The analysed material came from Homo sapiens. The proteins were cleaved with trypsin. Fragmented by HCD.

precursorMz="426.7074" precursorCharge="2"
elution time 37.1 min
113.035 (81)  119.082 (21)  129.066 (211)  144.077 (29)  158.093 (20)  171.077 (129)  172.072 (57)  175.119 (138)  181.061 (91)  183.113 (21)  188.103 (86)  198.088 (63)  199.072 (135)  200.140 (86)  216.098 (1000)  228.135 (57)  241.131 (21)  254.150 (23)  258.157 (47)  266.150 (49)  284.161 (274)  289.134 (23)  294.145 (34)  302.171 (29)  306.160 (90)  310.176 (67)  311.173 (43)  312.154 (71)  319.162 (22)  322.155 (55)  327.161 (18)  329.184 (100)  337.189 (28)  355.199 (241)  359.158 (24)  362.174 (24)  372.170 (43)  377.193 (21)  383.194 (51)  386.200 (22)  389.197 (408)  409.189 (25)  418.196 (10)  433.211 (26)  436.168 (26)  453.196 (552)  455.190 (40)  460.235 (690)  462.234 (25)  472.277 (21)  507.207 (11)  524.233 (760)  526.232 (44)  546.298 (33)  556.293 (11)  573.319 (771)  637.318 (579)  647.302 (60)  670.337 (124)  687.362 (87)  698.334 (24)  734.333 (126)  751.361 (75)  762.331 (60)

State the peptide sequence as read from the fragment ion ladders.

For the precursor at m/z 426.7074 in charge state 2+, the neutral mass is 851.400 Da.

y series, C-terminal end first, starting from the mass of water plus a proton (19.018):
y1 175.119: +156.101 = R
y2 306.160: +131.041 = M
y3 453.196: +147.036 = M(+15.99)
y4 524.233: +71.037 = A
y5 637.318: +113.085 = L/I
y6 751.361: +114.043 = N
Final y -> MH+: 101.05 = T

b-ion ladder, read starting at the N-terminus, from a single proton (1.007):
b2 216.098: +215.091 = possibly N + T, or Q + S (order not shown)
b3 329.184: +113.086 = L/I

Answer: the peptide is TNLAM[Oxidation]MR, with calculated mass 851.399 Da. Telling L from I takes more than these masses.

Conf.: 85%
Runners-up: TNLAMM[Oxidation]R (prob. 15%)
What each peak is (first sequence): b2 216.10; y5-CH4SO 573.32; y4 524.23; y4-CH4SO 460.24; y5 637.32; y3 453.20; y3-CH4SO 389.20; y1 175.12; b2-NH3 199.07; y6-NH3 734.33; b3 329.18; y2 306.16; y6-CH4SO 687.36; NL-CO internal 200.14; a2 188.10; y6 751.36; b3-NH3 312.15; b2-H2O 198.09; NL internal 228.14; b4-NH3 383.19; b3-H2O 311.17; y3-NH3 436.17; y2-NH3 289.13; y5^2+ 319.16; y1-NH3 158.09; y4-NH3 507.21; precursor-NH3^2+ 418.20